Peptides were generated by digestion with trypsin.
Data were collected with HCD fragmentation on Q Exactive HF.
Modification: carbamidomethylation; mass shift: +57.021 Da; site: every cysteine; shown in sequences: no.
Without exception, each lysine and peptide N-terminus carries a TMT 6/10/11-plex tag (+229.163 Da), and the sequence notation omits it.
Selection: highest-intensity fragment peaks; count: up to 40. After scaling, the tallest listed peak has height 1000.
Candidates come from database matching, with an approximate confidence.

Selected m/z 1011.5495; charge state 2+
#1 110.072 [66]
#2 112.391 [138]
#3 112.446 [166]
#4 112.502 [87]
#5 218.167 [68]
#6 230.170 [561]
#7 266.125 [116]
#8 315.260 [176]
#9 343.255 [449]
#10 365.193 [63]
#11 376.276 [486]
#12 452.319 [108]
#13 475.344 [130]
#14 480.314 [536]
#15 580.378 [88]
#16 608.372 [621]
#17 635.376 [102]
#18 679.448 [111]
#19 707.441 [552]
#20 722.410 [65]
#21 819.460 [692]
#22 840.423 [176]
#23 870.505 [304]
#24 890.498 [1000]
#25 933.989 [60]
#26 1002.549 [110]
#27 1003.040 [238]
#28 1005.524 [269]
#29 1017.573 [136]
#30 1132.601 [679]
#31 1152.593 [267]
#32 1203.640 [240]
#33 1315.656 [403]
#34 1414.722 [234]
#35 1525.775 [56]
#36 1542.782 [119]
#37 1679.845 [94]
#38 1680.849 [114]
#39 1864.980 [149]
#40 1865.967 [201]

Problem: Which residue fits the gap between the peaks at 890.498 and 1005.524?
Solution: The difference is 115.026, which corresponds to aspartate (D), residue mass 115.027.

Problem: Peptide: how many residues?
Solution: Number of residues: 13.

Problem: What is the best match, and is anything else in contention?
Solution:
1) LHQVYFDAPSCVK 0.99

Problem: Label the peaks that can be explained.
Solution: immonium H at 110.072, intact tag at 230.170, int. HQ at 266.125, a_1 at 315.260, b_1 at 343.255, int. HQV at 365.193, y_1 at 376.276, a_2 at 452.319, y_2 at 475.344, b_2 at 480.314, a_3 at 580.378, b_3 at 608.372, y_3 at 635.376, a_4 at 679.448, b_4 at 707.441, y_4 at 722.410, y_5 at 819.460, y_12(2+) at 840.423, b_5 at 870.505, y_6 at 890.498, p-H2O(2+) at 1002.549, p-NH3(2+) at 1003.040, y_7 at 1005.524, b_6 at 1017.573, b_7 at 1132.601, y_8 at 1152.593, b_8 at 1203.640, y_9 at 1315.656, y_10 at 1414.722, y_11 at 1542.782, y_12 at 1679.845, y_12+i at 1680.849

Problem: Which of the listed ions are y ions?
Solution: y1, y2, y3, y4, y5, y6, y7, y8, y9, y10, y11 and y12.